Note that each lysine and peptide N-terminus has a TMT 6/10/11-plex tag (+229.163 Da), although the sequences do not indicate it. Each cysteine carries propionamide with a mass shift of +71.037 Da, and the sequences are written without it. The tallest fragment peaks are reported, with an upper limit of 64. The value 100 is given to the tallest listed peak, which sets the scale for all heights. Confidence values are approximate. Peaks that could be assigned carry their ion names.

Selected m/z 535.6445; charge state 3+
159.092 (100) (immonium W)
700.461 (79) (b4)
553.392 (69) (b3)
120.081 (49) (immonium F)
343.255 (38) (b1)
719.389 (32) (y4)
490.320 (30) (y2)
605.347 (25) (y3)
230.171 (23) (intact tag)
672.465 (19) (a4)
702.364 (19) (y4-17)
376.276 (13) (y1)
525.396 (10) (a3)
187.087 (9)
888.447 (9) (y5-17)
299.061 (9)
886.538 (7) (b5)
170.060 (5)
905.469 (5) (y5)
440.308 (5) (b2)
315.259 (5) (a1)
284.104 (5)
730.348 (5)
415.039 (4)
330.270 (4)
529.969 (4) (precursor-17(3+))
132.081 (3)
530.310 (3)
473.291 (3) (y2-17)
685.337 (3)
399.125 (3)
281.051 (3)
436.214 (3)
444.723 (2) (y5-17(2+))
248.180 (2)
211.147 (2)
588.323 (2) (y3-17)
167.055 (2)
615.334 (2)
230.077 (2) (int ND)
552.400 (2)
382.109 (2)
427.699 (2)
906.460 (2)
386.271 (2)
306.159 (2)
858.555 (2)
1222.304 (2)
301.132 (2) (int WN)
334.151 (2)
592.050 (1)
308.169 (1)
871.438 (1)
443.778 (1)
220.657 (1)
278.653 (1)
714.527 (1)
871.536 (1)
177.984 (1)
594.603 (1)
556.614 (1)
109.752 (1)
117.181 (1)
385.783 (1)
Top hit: LPLFWNDNK - 99%
Modifications: only the fixed ones | Calculated mass: 1603.9128 Da | Species: Mus musculus

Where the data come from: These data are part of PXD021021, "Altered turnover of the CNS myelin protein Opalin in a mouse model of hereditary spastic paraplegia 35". Sample from Mus musculus. Cleavage enzyme: trypsin. MS/MS acquired on LTQ Orbitrap Velos. These are deconvoluted peaks, so an ion of higher charge, the precursor included, can appear at its 1+ m/z.